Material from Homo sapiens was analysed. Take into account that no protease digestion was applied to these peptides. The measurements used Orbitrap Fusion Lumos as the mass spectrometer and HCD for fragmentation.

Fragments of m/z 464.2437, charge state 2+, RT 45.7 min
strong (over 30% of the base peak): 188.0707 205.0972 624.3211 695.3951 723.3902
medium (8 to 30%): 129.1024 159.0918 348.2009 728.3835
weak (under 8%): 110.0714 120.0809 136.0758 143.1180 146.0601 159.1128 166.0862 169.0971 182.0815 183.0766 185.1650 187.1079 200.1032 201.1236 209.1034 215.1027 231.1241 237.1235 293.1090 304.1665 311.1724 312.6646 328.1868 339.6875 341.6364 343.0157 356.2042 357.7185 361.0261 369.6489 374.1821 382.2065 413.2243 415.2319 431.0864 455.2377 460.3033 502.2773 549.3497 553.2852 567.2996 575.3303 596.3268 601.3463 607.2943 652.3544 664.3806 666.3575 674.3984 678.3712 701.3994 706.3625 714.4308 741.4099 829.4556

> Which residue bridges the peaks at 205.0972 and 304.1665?
The gap comes to 99.0693. The residue that fits is valine (V), residue mass 99.0684.

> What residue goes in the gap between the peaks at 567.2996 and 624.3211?
Delta = 57.0215; match: glycine (G) (residue mass 57.0215).

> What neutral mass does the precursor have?
Result 926.473 Da; calc: (m/z − 1.00728) × 2.

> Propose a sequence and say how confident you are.
AQRGPGGVW, 99%

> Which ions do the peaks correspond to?
695.3951  a8
723.3902  b8
205.0972  y1
624.3211  b7
159.0918  imm. W
728.3835  y7
356.2042  b3
596.3268  a7
567.2996  b6
312.6646  b7(2+)
304.1665  y2
413.2243  b4
200.1032  b2
607.2943  b7-17
455.2377  p-18(2+)
183.0766  b2-17
706.3625  b8-17
311.1724  internal PGGV

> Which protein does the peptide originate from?
Serum amyloid A-4 protein (SAA4, P35542), residues 63 to 71.